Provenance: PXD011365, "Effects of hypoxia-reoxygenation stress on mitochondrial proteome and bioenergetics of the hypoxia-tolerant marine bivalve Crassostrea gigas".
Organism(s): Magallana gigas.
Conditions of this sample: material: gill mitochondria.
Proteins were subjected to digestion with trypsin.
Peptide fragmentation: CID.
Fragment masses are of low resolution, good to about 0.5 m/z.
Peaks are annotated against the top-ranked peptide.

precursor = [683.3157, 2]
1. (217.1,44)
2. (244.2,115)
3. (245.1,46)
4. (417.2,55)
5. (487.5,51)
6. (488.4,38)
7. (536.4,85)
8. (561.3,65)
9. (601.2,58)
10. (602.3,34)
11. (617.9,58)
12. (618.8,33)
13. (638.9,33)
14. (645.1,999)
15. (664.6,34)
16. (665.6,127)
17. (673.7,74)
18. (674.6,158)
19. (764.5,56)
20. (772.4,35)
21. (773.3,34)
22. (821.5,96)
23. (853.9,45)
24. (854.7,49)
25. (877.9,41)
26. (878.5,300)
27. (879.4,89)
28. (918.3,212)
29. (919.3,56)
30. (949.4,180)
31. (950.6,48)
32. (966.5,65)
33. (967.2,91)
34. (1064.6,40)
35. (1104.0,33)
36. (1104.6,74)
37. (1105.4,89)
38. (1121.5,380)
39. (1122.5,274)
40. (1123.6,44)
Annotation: a2 (217.1) | y2 (244.2) | b4 (417.2) | y4 (487.5) | y11(2+) (561.3) | y5 (601.2) | b7 (602.3) | y12(2+) (617.9) | precursor-H2O(2+) (674.6) | y6 (764.5) | y7 (821.5) | y8 (878.5) | b9 (879.4) | b10-H2O (918.3) | y9 (949.4) | y9 iso1 (950.6) | y10 (1064.6) | b11-NH3 (1105.4) | y11 (1121.5)
Candidates, best first:
* MLGDAGGYNGWPK - 0.99
Monoisotopic mass: 1364.6183 Da | Precursor error: -1.1 ppm | Share of listed intensity explained: 48% | Backbone bonds with an ion: 10 of 12 | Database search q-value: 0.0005 | Measured neutral mass: 1364.617 Da | Order not shown by the fragments: G10-W11, P12-K13